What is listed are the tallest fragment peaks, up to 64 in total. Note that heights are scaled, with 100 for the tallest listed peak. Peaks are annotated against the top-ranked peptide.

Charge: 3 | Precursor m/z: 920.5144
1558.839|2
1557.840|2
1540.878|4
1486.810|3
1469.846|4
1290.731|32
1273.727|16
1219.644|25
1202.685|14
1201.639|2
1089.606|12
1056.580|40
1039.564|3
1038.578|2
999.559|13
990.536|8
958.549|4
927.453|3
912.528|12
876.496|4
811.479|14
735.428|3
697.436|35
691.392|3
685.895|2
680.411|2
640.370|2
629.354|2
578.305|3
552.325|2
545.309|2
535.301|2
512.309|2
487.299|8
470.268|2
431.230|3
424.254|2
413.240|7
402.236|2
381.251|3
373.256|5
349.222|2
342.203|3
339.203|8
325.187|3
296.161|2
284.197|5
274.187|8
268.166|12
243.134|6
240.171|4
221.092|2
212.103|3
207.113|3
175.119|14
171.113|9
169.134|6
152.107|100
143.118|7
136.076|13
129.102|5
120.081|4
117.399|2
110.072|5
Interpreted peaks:
H immonium: 110.072
Y immonium: 136.076
a2: 143.118
b2: 171.113
y1: 175.119
int. NP: 212.103
int. YG: 221.092
int. AK[Crotonyl]-28: 240.171
int. LE: 243.134
int. AK[Crotonyl]: 268.166
y2: 274.187
b3: 284.197
int. NPI: 325.187
int. AK[Crotonyl]A: 339.203
int. VLE: 342.203
y6^2: 349.222
y3: 373.256
int. LAK[Crotonyl]: 381.251
b4: 413.240
int. PINV: 424.254
int. K[Crotonyl]AY: 431.230
y4-17: 470.268
y4: 487.299
b5: 512.309
b11^2: 545.309
b7: 640.370
y6-17: 680.411
y6: 697.436
b14^2: 735.428
y7: 811.479
b9: 876.496
y8: 912.528
b10: 990.536
y9: 999.559
y10-18: 1038.578
y10: 1056.580
b11: 1089.606
y11-18: 1201.639
b12: 1202.685
y11: 1219.644
b13: 1273.727
b14: 1469.846
y13: 1486.810
b15: 1540.878
y14: 1557.840
y14 iso1: 1558.839
Proposed peptide: AVLEVAGVHNVLAK[Crotonyl]AYGSTNPINVVR
Certainty: secure
Runners-up: nothing close
PTMs: crotonylation on K14; Formula: C124H203N35O36; Theoretical neutral mass: 2758.5130 Da; Error: +3.0 ppm; Explained intensity: 67%; From protein: Small ribosomal subunit protein uS5 (rpsE, P0A7W3); Organism: Escherichia coli; Precursor neutral mass: 2758.521 Da

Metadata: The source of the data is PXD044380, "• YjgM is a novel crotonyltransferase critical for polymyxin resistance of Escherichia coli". Organism(s): Escherichia coli. The sample: material: whole-cell protein; genotype: wild type; extract: crotonyl-lysine peptide enrichment. The peptides result from digestion with trypsin. Precursors were fragmented using HCD; instrument: Q Exactive.